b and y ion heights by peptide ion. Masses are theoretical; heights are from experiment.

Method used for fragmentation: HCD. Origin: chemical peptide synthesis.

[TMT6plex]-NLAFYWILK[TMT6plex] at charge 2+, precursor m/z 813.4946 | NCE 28
344.213	51.0 = b1
376.276	99.0 = y1
457.297	72.0 = b2
489.360	81.0 = y2
528.334	100.0 = b3
602.444	49.0 = y3
675.403	81.0 = b4
788.523	76.0 = y4
838.466	81.0 = b5
951.586	35.0 = y5
1024.545	41.0 = b6
1098.655	35.0 = y6
1137.629	34.0 = b7
1169.692	30.0 = y7
1250.714	29.0 = b8
1282.776	12.0 = y8

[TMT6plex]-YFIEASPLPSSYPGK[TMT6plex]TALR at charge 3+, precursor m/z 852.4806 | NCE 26
175.119	9.0 = y1
393.234	14.0 = b1
486.314	17.0 = y7^2
540.302	8.0 = b2
567.845	5.0 = y8^2
653.386	14.0 = b3
703.404	77.0 = y11^2
782.429	14.0 = b4
808.472	40.0 = y13^2
851.988	100.0 = y14^2
853.466	70.0 = b5
887.507	24.0 = y15^2
940.498	33.0 = b6
952.028	19.0 = y16^2
971.620	19.0 = y7
1008.570	7.0 = y17^2
1082.104	17.0 = y18^2
1150.635	22.0 = b8
1191.161	8.0 = b18^2
1405.800	16.0 = y11

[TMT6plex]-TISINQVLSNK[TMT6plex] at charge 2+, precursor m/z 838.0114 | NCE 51
331.218	100.0 = b1
376.276	14.0 = y1
444.302	45.0 = b2
490.319	6.0 = y2
531.334	62.0 = b3
577.351	9.0 = y3
644.418	11.0 = b4
690.435	4.0 = y4
758.461	17.0 = b5
886.520	5.0 = b6

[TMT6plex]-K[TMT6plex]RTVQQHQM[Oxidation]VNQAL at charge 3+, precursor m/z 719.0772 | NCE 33
132.102	16.7 = y1
203.139	11.1 = y2
331.198	5.6 = y3
445.241	8.3 = y4
536.356	11.1 = b5^2
600.385	30.5 = b6^2
668.914	100.0 = b7^2
732.944	83.3 = b8^2
806.461	55.5 = b9^2
855.996	58.3 = b10^2
913.017	77.8 = b11^2
977.046	11.1 = b12^2

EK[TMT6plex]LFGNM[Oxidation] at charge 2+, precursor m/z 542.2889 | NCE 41
166.053	88.0 = y1
280.096	11.0 = y2
337.118	5.0 = y3
487.308	100.0 = b2
600.392	47.0 = b3
747.460	10.0 = b4
804.482	9.0 = b5
918.525	7.0 = b6

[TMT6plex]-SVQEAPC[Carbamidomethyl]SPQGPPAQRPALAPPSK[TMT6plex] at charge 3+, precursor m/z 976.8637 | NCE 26
317.202	16.0 = b1
329.210	5.0 = y4^2
376.276	9.0 = y1
416.271	24.0 = b2
544.329	22.0 = b3
560.361	4.0 = y3
583.366	4.0 = y9^2
647.396	5.0 = y10^2
657.413	68.0 = y4
673.372	54.0 = b4
728.450	13.0 = y5
744.409	100.0 = b5
779.967	16.0 = y13^2
808.478	25.0 = y14^2
921.033	34.0 = y16^2
960.483	34.0 = b16^2
964.549	14.0 = y17^2
1001.492	11.0 = b7
1009.624	17.0 = y8
1044.565	8.0 = y18^2
1088.524	19.0 = b8
1093.091	94.0 = y19^2
1101.070	9.0 = b19^2
1128.610	39.0 = y20^2
1136.589	29.0 = b20^2
1193.131	18.0 = y21^2
1257.160	18.0 = y22^2
1277.158	7.0 = b23^2
1306.694	10.0 = y23^2
1313.636	10.0 = b10
1370.657	9.0 = b11

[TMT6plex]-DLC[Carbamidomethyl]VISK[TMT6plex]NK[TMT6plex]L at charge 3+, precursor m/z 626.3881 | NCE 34
345.197	100.0 = b1
458.281	27.0 = b2
480.834	15.0 = y4^2
489.360	18.0 = y2
524.350	40.0 = y5^2
580.892	32.0 = y6^2
603.403	35.0 = y3
618.312	51.0 = b3
630.426	26.0 = y7^2
637.881	20.0 = b7^2
694.902	13.0 = b8^2
710.442	32.0 = y8^2
717.380	36.0 = b4
766.984	41.0 = y9^2
830.464	20.0 = b5
917.496	7.0 = b6
960.661	5.0 = y4
1047.693	16.0 = y5
1160.777	7.0 = y6